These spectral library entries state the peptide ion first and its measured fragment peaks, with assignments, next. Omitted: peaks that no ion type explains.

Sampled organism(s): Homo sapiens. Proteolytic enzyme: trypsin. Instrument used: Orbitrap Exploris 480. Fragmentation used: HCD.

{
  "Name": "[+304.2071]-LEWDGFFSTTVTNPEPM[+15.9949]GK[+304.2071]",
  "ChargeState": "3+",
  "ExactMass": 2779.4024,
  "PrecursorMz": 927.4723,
  "msms": [[120.081,100,"immonium F"],[451.320,33,"y1"],[418.299,30,"b1"],[905.469,26,"b5"],[688.430,26,"y4-CH4SO"],[305.215,25,"cleaved tag"],[1052.538,22,"b6"],[752.431,21,"y4"],[376.720,20,"y4^2"],[508.343,13,"y2"],[547.341,11,"b2"],[848.448,9,"b4"],[1199.611,8,"b7"],[1024.542,8,"a6"],[914.527,7,"y6-CH4SO"],[390.304,7,"a1"],[978.528,6,"y6"]]
}
Probability correct: 99%